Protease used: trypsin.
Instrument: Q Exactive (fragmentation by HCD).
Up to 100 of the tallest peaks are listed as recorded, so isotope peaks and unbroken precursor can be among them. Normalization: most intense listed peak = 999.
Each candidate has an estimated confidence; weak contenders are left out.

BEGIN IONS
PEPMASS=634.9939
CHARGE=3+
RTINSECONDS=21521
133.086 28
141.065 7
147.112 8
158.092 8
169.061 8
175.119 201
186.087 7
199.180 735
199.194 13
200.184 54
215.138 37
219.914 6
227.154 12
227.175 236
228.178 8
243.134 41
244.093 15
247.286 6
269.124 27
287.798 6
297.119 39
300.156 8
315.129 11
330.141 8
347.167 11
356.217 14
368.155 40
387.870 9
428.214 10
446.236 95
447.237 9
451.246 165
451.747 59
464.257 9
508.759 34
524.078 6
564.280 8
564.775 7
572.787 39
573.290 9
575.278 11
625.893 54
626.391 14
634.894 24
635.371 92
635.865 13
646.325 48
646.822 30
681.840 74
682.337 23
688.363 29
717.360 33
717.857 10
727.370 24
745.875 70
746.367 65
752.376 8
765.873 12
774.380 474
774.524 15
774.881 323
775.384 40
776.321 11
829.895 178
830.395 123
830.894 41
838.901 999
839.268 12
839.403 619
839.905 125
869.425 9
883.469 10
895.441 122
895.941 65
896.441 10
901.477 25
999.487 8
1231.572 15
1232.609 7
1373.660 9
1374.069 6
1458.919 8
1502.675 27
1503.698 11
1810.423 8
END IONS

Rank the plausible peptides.
IIEGGAAFQDGRLEVGDR
Confidence: confident

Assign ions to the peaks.
  838.90 y(16)++
  199.18 a(2)
  839.40 y(16)++ M+1
  774.38 y(15)++
  774.88 y(15)++ M+1
  227.18 b(2)
  175.12 y(1)
  829.90 y(16)-H2O++
  451.25 y(8)++
  839.91 y(16)++ M+2
  830.40 y(16)-H2O++ M+1
  895.44 y(17)++
  446.24 y(4)
  681.84 y(12)++
  745.88 y(14)++
  895.94 y(17)++ M+1
  451.75 y(8)++ M+1
  200.18 a(2) M+1
  646.33 y(11)++
  830.89 y(16)-H2O++ M+2
  243.13 int(IE)
  775.38 y(15)++ M+2
  572.79 y(10)++
  215.14 int(IE-CO)
  508.76 y(9)++
  717.36 y(13)++
  646.82 y(11)++ M+1
  688.36 y(6)
  901.48 y(8)
  682.34 y(12)++ M+1
  244.09 int(QD)
  356.22 b(3)
  765.87 y(15)-NH3++
  575.28 y(5)
  347.17 y(3)
  315.13 int(EGGA)
  896.44 y(17)++ M+2
  717.86 y(13)++ M+1
  883.47 y(8)-H2O
  573.29 y(10)++ M+1
  447.24 y(4) M+1
  999.49 y(9)-NH3
  300.16 int(IEG)
  330.14 y(3)-NH3
  158.09 y(1)-NH3
  228.18 b(2) M+1
  564.28 y(10)-NH3++
  186.09 int(GGA)

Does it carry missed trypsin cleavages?
The number of missed sites is 1: after R12.